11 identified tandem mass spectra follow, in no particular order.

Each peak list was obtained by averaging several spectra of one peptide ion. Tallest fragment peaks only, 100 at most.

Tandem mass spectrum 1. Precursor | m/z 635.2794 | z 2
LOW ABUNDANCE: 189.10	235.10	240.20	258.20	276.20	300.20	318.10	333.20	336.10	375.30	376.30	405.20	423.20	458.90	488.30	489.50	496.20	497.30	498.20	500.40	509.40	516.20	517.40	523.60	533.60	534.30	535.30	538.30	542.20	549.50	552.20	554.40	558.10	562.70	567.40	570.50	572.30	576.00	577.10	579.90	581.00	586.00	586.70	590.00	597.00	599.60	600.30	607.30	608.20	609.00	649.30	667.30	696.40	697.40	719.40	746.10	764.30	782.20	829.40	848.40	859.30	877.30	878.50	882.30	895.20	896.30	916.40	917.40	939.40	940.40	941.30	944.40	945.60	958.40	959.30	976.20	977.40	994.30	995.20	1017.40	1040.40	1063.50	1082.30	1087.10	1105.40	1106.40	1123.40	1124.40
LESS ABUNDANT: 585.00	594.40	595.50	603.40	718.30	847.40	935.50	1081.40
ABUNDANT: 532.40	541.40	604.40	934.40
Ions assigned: y2 276.20, y3 375.30, y4 488.30, y5 603.40, y6 718.30, y7 847.40, y8 934.40, y9 1081.40, y9²⁺ 541.40, y10²⁺ 585.00, b2 189.10, b3 336.10, b4 423.20, b5 552.20, b6 667.30, b7 782.20, b8 895.20, b9 994.30, b10 1123.40, y2-H2O 258.20, y7-H2O 829.40, y8-H2O 916.40, y9-H2O 1063.50, y9-H2O²⁺ 532.40, y10-H2O²⁺ 576.00, b3-H2O 318.10, b4-H2O 405.20, b6-H2O 649.30, b7-H2O 764.30, b8-H2O 877.30, b10-H2O 1105.40, y3+i 376.30, y6+i 719.40, y7+i 848.40, b8+i 896.30, y8+i 935.50, b9+i 995.20, y9+i 1082.30, b10-H2O+i 1106.40, b10+i 1124.40
Hits:
  TSM[Oxidation]SEDDLVEK 99%
Formula: C50H84N12O24S; Calculated monoisotopic mass: 1268.5442 Da; Bond coverage: 10 of 10; Stretches of unproven order: none

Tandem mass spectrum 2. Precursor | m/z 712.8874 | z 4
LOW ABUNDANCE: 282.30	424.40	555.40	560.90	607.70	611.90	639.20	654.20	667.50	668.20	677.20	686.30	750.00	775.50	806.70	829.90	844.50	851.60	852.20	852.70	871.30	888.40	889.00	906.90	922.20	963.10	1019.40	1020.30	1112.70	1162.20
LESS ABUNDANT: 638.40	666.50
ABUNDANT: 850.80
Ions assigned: y12²⁺ 750.00, y15²⁺ 906.90, y16²⁺ 963.10, y19²⁺ 1112.70, y20²⁺ 1162.20, y22³⁺ 850.80, y23³⁺ 888.40
Hits:
  VSIPEVSVLLAELYLLM[Oxidation]DHEVHAVR 99%
Formula: C129H210N32O38S; Calculated monoisotopic mass: 2847.5205 Da; Bond coverage: 7 of 24; Stretches of unproven order: V1-S2, P4-E5, S7-L9, A11-L13, Y14-R25

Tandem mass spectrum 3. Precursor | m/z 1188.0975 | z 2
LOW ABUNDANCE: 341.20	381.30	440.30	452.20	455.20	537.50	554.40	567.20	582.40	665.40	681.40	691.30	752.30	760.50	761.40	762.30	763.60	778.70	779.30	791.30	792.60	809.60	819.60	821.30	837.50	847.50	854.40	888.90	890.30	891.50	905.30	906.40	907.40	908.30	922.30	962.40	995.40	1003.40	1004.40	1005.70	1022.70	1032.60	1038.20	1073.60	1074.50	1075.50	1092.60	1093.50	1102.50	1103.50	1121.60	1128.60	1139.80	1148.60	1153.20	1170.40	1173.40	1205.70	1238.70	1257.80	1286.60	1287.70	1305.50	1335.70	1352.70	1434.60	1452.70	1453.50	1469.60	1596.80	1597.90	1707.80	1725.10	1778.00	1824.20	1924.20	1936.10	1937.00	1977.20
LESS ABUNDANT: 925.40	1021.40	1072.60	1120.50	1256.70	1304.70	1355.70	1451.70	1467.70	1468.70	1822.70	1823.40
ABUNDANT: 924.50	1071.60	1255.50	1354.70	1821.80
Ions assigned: y3 381.30, y4 452.20, y7 837.50, y8 924.50, y9 1071.60, y11 1255.50, y12 1354.70, y13 1467.70, y14 1596.80, y15 1725.10, y16 1821.80, y17 1936.10, y18²⁺ 1032.60, b4 440.30, b5 554.40, b7 779.30, b8 908.30, b9 1021.40, b10 1120.50, b12 1304.70, b13 1451.70, y6-H2O 691.30, y8-H2O 906.40, y11-NH3 1238.70, y15-NH3 1707.80, b7-NH3 762.30, b8-H2O 890.30, b8-NH3 891.50, b9-H2O 1003.40, b9-NH3 1004.40, b10-H2O 1102.50, b11-H2O 1173.40, b12-H2O 1286.60, b12-NH3 1287.70, b13-NH3 1434.60, a10 1092.60, y8+i 925.40, y9+i 1072.60, b10+i 1121.60, y11+i 1256.70, b12+i 1305.50, y12+i 1355.70, b13+i 1452.70, y13+i 1468.70, y16+i 1822.70, y17+i 1937.00
Hits:
  VPDQNPQEIVALFSQQEAYAK 99%
Formula: C106H163N27O35; Calculated monoisotopic mass: 2374.1805 Da; Bond coverage: 13 of 20; Stretches of unproven order: V1-D3, A11-L12, Q15-E17, Y19-K21

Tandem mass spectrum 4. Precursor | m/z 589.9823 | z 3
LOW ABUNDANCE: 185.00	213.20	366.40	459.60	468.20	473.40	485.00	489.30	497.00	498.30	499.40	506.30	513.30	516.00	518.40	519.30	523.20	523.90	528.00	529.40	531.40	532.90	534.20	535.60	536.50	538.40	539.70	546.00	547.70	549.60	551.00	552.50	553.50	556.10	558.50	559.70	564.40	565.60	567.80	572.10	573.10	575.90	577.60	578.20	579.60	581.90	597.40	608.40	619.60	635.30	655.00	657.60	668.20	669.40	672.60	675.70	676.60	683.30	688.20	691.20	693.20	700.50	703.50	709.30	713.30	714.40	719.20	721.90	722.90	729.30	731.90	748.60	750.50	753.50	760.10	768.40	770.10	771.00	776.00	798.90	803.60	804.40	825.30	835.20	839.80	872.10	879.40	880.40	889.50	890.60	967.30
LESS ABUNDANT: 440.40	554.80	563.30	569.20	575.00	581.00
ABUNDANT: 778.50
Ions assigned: y3 498.30, y4 597.40, y7 879.40, y13²⁺ 778.50, b2 213.20, b5 553.50, b8 889.50, y13-NH3²⁺ 770.10, b4 or y7²⁺ 440.40, y3+i 499.40, y7+i 880.40, b8+i 890.60
Hits:
  VLINIHAQPNAVYC[Carbamidomethyl]R 99%
Formula: C78H126N24O21S; Calculated monoisotopic mass: 1766.9250 Da; Bond coverage: 5 of 14; Stretches of unproven order: V1-L2, I3-I5, H6-Q8, P9-A11, Y13-R15

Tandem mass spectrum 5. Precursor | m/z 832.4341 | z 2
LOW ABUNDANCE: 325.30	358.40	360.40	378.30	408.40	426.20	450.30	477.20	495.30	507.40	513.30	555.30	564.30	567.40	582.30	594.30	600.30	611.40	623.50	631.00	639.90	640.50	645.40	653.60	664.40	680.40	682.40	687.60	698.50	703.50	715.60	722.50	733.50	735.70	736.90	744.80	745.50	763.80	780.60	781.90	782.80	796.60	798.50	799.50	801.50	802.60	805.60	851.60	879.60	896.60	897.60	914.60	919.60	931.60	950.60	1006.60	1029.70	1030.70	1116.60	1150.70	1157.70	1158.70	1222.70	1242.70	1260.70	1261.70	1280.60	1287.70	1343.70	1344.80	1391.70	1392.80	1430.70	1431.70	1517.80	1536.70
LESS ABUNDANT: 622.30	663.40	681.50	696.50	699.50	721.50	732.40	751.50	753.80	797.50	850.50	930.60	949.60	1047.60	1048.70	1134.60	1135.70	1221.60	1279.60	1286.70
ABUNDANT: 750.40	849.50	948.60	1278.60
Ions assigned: y4 378.30, y5 507.40, y6 663.40, y7 750.40, y8 849.50, y9 948.60, y10 1047.60, y11 1134.60, y12 1221.60, y12²⁺ 611.40, y13 1278.60, y13²⁺ 639.90, y14 1391.70, y14²⁺ 696.50, y16²⁺ 781.90, b10 914.60, b12 1157.70, b13 1286.70, b14 1343.70, b15 1430.70, b16 1517.80, y6-H2O 645.40, y7-H2O 732.40, y9-H2O 930.60, y11-H2O 1116.60, y13-H2O 1260.70, y14-H2O²⁺ 687.60, b5-NH3 426.20, b6-NH3 513.30, b7-NH3 600.30, b9-H2O 797.50, b10-H2O 896.60, y6+i 664.40, y7+i 751.50, b9-H2O+i 798.50, y8+i 850.50, y9-H2O+i 931.60, y9+i 949.60, y10+i 1048.70, y11+i 1135.70, b12+i 1158.70, y12+i 1222.70, y13+i 1279.60, b13+i 1287.70, b14+i 1344.80, y14+i 1392.80, b15+i 1431.70
Hits:
  TGNLGSSVVVSREGSSK 99%
Formula: C67H118N22O27; Calculated monoisotopic mass: 1662.8537 Da; Bond coverage: 15 of 16; Stretches of unproven order: G2-N3

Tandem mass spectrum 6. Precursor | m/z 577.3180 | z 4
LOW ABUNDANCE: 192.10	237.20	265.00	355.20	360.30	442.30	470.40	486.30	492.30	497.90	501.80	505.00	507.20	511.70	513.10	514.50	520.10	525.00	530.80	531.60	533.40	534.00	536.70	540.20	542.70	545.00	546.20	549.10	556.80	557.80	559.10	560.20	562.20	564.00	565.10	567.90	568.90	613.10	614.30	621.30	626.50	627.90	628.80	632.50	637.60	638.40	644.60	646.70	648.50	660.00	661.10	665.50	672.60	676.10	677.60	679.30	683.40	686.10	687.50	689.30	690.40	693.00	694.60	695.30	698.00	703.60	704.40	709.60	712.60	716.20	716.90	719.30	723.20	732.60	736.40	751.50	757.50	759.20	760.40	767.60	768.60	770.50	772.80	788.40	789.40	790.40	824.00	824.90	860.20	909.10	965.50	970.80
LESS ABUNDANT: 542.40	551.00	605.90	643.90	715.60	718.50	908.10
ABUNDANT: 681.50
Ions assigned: y7 689.30, y8 788.40, y18²⁺ 908.10, y18³⁺ 605.90, y19³⁺ 643.90, y20³⁺ 681.50, b2 265.00, b4 492.30, b13²⁺ 703.60, b16³⁺ 559.10, y7+i 690.40, y8+i 789.40
Hits:
  YTINPAITHGISHIVGSVEIGK 99%
Formula: C104H168N28O31; Calculated monoisotopic mass: 2305.2430 Da; Bond coverage: 7 of 21; Stretches of unproven order: Y1-T2, P5-H13, S17-K22

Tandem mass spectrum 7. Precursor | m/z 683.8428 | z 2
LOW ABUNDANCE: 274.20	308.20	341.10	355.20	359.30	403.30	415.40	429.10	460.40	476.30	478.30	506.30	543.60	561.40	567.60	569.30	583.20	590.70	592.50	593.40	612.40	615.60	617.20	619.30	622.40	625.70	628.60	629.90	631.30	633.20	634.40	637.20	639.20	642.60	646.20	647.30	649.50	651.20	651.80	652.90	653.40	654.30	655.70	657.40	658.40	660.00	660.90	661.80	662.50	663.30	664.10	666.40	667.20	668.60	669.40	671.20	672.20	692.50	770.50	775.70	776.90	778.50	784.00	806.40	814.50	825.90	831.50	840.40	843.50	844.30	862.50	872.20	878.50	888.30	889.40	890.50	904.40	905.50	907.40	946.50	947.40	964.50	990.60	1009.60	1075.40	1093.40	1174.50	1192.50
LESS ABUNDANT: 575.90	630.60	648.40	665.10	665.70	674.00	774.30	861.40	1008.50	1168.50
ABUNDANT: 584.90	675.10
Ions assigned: y2 274.20, y3 403.30, y4 460.40, y5 561.40, y7 774.30, y8 861.40, y9 1008.50, y10 1168.50, y10²⁺ 584.90, b3 359.30, b4 506.30, b5 593.40, b7 806.40, b8 907.40, b9 964.50, b10 1093.40, b11 1192.50, y6-H2O 657.40, y8-H2O 843.50, y10-H2O²⁺ 575.90, b3-H2O 341.10, b8-H2O 889.40, b9-H2O 946.50, b10-H2O 1075.40, b11-H2O 1174.50, a4 478.30, prec-H2O²⁺ 675.10, y8+i 862.50, y9+i 1009.60
Hits:
  VVC[Carbamidomethyl]FSVNTGEVR 99%
Formula: C58H95N17O19S; Calculated monoisotopic mass: 1365.6711 Da; Bond coverage: 9 of 11; Stretches of unproven order: V6-N7

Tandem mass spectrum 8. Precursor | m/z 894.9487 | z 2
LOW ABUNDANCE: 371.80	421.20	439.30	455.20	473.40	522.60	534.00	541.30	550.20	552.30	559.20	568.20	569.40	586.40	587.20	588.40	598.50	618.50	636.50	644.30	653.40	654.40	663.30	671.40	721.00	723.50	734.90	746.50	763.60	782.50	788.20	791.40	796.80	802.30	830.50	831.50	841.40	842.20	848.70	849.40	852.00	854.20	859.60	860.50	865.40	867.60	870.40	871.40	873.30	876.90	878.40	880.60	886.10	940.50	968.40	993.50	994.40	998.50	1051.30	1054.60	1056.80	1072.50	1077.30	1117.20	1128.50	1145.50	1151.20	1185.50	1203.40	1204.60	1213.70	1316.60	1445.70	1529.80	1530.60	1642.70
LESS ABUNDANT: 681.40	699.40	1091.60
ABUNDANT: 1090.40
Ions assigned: y6 644.30, y7 791.40, y8 878.40, y10 1090.40, y11 1203.40, y12 1316.60, b5 586.40, b6 699.40, b10 1145.50, b14 1529.80, y10-H2O 1072.50, b4-H2O 455.20, b5-H2O 568.20, b6-H2O 681.40, y10+i 1091.60, y11+i 1204.60
Hits:
  TIEELLPDSFGPDDLK 99%
Formula: C80H125N17O29; Calculated monoisotopic mass: 1787.8829 Da; Bond coverage: 7 of 15; Stretches of unproven order: T1-E4, P7-D8, G11-D14, L15-K16

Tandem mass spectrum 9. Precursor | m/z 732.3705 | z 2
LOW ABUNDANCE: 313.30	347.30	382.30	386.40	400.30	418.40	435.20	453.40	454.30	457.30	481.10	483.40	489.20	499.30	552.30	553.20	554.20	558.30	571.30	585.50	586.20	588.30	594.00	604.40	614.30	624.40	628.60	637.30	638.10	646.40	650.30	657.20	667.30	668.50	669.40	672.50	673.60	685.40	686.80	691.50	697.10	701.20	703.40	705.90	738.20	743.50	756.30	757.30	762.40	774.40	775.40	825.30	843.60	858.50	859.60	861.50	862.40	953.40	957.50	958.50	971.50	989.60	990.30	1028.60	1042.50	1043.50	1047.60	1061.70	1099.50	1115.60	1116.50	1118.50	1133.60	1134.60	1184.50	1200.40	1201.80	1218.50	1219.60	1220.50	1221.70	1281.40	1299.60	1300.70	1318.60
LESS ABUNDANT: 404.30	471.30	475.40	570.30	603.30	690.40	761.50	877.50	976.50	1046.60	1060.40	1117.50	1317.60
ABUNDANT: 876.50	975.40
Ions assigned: y3 347.30, y4 404.30, y5 475.40, y6 603.30, y7 690.40, y8 761.50, y9 876.50, y10 975.40, y11 1046.60, y12 1133.60, y13 1220.50, b6 489.20, b7 588.30, b8 703.40, b9 774.40, b10 861.50, b11 989.60, b12 1060.40, b13 1117.50, b14 1218.50, b15 1317.60, y5-H2O 457.30, y8-H2O 743.50, y9-H2O 858.50, y10-H2O 957.50, y11-H2O 1028.60, y12-H2O 1115.60, y14-H2O²⁺ 637.30, b5-H2O 400.30, b6-H2O 471.30, b7-H2O 570.30, b8-H2O 685.40, b9-H2O 756.30, b11-H2O 971.50, b12-H2O 1042.50, b13-H2O 1099.50, b15-H2O 1299.60, y6+i 604.40, y7+i 691.50, b9-H2O+i 757.30, y8+i 762.40, b9+i 775.40, y9-H2O+i 859.60, b10+i 862.40, y9+i 877.50, y10+i 976.50, y11+i 1047.60, b13+i 1118.50, y12+i 1134.60, y13+i 1221.70, b15+i 1318.60
Hits:
  TAASSAVDASQAGTVK 99%
Formula: C59H102N18O25; Calculated monoisotopic mass: 1462.7264 Da; Bond coverage: 13 of 15; Stretches of unproven order: T1-A3

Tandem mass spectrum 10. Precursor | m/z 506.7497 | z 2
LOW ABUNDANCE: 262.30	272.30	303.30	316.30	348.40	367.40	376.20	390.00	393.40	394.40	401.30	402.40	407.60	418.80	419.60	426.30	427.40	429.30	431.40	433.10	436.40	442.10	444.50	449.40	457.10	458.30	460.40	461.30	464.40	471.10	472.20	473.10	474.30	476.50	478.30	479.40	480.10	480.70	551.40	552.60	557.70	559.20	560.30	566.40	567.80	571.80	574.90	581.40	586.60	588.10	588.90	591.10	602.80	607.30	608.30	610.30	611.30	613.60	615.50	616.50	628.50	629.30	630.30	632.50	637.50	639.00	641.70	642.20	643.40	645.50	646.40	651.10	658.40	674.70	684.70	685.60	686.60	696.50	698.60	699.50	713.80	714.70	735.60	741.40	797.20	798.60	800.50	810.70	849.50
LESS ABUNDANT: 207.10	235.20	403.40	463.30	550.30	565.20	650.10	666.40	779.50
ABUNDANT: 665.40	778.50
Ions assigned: y2 272.30, y3 403.40, y4 550.30, y5 665.40, y6 778.50, y6²⁺ 390.00, y7 849.50, b2 235.20, b3 348.40, b4 463.30, b5 610.30, b6 741.40, a2 207.10, b4+i 464.40, y4+i 551.40, b5+i 611.30, y5+i 666.40, y6+i 779.50
Hits:
  YAIDFMPR 99%
Formula: C47H69N11O12S; Calculated monoisotopic mass: 1011.4848 Da; Bond coverage: 6 of 7; Stretches of unproven order: P7-R8

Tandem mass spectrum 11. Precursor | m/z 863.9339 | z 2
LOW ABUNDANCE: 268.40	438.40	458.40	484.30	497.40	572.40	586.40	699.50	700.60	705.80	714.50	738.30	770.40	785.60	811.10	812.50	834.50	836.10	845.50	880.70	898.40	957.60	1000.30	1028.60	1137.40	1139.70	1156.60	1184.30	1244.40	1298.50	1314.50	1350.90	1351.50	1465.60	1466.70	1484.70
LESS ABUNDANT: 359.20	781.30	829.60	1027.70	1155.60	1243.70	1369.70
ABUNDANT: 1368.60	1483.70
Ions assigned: y3 359.20, y4 458.40, y5 572.40, y6 700.60, y7 829.60, y8 957.60, y11 1243.70, y12 1314.50, y13²⁺ 714.50, b5 484.30, b7 699.50, b8 770.40, b9 898.40, b10 1027.70, b11 1155.60, b13 1368.60, b14 1483.70, y7-NH3 812.50, y10-NH3 1139.70, b9-H2O 880.70, b11-H2O 1137.40, b13-H2O 1350.90, b13-NH3 1351.50, b14-H2O 1465.60, b13+i 1369.70, b14+i 1484.70
Hits:
  VEAIASQAQEQNVDPK 99%
Formula: C72H119N21O28; Calculated monoisotopic mass: 1725.8533 Da; Bond coverage: 11 of 15; Stretches of unproven order: V1-A3, S6-Q7, P15-K16

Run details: Taxon: Schizosaccharomyces pombe. Dissociation method: CID. Fragment tolerance: 0.5 m/z.